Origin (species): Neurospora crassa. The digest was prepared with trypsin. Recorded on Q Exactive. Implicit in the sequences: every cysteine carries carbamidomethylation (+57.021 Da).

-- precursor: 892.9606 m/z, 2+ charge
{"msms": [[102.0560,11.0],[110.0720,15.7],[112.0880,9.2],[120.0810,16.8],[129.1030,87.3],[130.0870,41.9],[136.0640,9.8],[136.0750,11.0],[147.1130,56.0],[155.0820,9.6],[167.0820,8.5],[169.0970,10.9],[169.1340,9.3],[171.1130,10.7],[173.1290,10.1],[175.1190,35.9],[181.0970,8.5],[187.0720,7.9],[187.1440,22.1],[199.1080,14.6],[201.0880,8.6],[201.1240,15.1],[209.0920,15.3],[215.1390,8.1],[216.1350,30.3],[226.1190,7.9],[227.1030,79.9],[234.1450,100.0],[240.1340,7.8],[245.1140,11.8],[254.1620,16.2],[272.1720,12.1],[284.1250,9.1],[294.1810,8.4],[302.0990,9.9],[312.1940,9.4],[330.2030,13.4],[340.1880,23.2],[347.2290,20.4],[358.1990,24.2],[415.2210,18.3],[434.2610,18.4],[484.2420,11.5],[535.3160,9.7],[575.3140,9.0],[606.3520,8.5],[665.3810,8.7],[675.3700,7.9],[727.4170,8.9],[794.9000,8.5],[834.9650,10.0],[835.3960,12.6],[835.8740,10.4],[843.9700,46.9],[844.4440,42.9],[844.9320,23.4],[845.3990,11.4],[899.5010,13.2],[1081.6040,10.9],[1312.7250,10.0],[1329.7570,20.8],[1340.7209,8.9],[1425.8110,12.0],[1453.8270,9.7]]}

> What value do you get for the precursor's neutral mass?
1783.907 Da, where the mass equals 2 times (m/z − 1.00728).

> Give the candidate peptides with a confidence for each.
1. (+42.01)-TTIGSLQRLS(+79.97)ATSLSK | 95%

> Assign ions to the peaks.
234.1450: y2 | 129.1030: y1-18 | 227.1030: b2-18 | 147.1130: y1 | 843.9700: prec-98^2 | 130.0870: y1-17 | 216.1350: y2-18 | 358.1990: b3 | 340.1880: b3-18 | 187.1440: int TI-28 | 1329.7570: y13-98 | 347.2290: y3 | 434.2610: y4 | 415.2210: b4 | 201.1240: int SL | 330.2030: a3 | 899.5010: b8 | 245.1140: b2 | 484.2420: b5-18 | 1081.6040: b10-98 | 171.1130: int IG | 173.1290: int SL-28 | 1453.8270: b14-98 | 535.3160: y5 | 112.0880: R-17 immonium | 1340.7209: b13-98 | 727.4170: b14-98^2 | 665.3810: y13-98^2 | 606.3520: y6 | 215.1390: int TI | 675.3700: y7-98

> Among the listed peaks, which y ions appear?
y1, y2, y3, y4, y5 and y6.

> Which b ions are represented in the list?
b2, b3, b4 and b8.